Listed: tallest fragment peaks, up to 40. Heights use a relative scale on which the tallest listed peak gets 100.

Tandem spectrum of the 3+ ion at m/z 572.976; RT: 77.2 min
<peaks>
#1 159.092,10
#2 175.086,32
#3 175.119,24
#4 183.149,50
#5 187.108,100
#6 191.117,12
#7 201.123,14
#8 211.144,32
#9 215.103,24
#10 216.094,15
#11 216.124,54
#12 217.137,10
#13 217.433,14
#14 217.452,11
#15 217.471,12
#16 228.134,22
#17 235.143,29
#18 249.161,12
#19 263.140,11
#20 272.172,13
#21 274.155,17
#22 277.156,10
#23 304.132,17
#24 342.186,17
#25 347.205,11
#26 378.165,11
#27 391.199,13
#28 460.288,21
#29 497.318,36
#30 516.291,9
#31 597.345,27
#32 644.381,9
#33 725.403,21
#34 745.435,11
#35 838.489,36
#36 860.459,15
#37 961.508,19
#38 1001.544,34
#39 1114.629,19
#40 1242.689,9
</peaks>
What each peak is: 175.119: y1, 272.172: y2, 497.318: y4, 249.161: y4^2, 644.381: y5, 745.435: y6, 860.459: y7, 961.508: y8, 211.144: b2, 342.186: b3, 183.149: a2, 159.092: W immonium
Plausible peptides: {"PLMIW(ox)VTDTFPKPR": "85%", "PLM(ox)IWVTDTFPKPR": "10%"}
Mods: oxidation on W5
Chemical formula: C81H125N19O20S
Calculated mass: 1715.9069 Da
Intensity explained: 29%

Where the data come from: Organism(s): Bos taurus. Recorded for this sample: material: anterior pituitary; time: 21 weeks of age. Enzyme used for proteolysis: trypsin. Instrument: Q Exactive HF, HCD.